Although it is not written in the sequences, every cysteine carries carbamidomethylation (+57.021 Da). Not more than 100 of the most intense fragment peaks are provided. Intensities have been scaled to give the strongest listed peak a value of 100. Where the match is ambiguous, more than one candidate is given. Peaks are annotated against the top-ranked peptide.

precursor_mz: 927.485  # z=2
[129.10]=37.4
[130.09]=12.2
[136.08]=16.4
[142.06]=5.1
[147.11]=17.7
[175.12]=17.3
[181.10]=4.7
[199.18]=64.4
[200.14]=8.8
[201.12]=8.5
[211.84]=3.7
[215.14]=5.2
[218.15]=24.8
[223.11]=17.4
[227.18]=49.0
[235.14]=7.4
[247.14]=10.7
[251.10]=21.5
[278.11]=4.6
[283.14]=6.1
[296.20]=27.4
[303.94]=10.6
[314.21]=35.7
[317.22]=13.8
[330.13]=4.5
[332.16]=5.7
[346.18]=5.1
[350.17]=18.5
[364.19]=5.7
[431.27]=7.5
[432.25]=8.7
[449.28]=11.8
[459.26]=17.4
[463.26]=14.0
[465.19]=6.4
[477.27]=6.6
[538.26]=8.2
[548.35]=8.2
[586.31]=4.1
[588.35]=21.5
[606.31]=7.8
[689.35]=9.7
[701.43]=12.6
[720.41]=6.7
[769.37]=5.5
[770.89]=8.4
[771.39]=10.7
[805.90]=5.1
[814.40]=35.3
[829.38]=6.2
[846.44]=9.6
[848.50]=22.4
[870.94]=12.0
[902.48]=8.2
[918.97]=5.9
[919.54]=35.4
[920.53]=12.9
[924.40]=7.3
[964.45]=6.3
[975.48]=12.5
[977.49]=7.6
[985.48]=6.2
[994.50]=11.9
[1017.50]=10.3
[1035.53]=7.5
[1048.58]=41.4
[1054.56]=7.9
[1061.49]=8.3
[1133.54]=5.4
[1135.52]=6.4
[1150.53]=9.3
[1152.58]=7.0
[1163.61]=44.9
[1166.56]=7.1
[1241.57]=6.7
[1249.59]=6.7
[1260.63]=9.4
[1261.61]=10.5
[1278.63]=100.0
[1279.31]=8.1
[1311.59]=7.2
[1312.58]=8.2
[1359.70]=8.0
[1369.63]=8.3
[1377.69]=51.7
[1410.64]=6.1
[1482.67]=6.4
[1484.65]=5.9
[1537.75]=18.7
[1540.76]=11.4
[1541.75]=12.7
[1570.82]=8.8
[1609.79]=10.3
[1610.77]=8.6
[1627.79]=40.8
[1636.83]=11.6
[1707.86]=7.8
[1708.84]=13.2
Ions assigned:
* 147.11 = y1 +K
* 218.15 = y2 +A
* 317.22 = y3 +V
* 432.25 = y4 +D
* 588.35 = y5 +R
* 701.43 = y6 +I
* 848.50 = y7 +F
* 919.54 = y8 +A
* 1048.58 = y9 +E
* 1163.61 = y10 +D
* 1278.63 = y11 +D
* 1377.69 = y12 +V
* 689.35 = y12²⁺
* 1540.76 = y13 +Y
* 770.89 = y13²⁺
* 1627.79 = y14 +S
* 814.40 = y14²⁺
* 870.94 = y15²⁺ +L
* 227.18 = b2 +LL
* 314.21 = b3 +S
* 477.27 = b4 +Y
* 1537.75 = b13
* 769.37 = b13²⁺
* 1636.83 = b14 +V
* 1707.86 = b15 +A
* 129.10 = y1-H2O
* 130.09 = y1-NH3
* 200.14 = y2-H2O
* 201.12 = y2-NH3
* 1260.63 = y11-H2O
* 1261.61 = y11-NH3
* 1359.70 = y12-H2O
* 1609.79 = y14-H2O
* 1610.77 = y14-NH3
* 296.20 = b3-H2O
* 459.26 = b4-H2O
* 1135.52 = b10-H2O
* 199.18 = a2
* 449.28 = a4
* 918.97 = precursor-NH3²⁺
* 223.11 = int(SY-CO)
* 251.10 = int(SY)
* 330.13 = int(VDD)
* 332.16 = int(SYV-H2O)
* 346.18 = int(LSY-H2O)
* 350.17 = int(SYV)
* 364.19 = int(LSY)
* 463.26 = int(LSYV)
* 465.19 = int(SYVD)
* 136.08 = imm Y
* 771.39 = y13²⁺ 13C
* 1541.75 = y13 13C
Rank 1: LLSYVDDEAFIRDVAK
Certainty: almost certain, 99%
Modifications: none; Formula: C84H132N20O27; Measured neutral mass: 1852.955 Da

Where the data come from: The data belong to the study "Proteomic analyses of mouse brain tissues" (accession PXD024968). Sample from Mus musculus. The digestion used trypsin. Peptides were fragmented with HCD and the spectra were recorded on Q Exactive HF.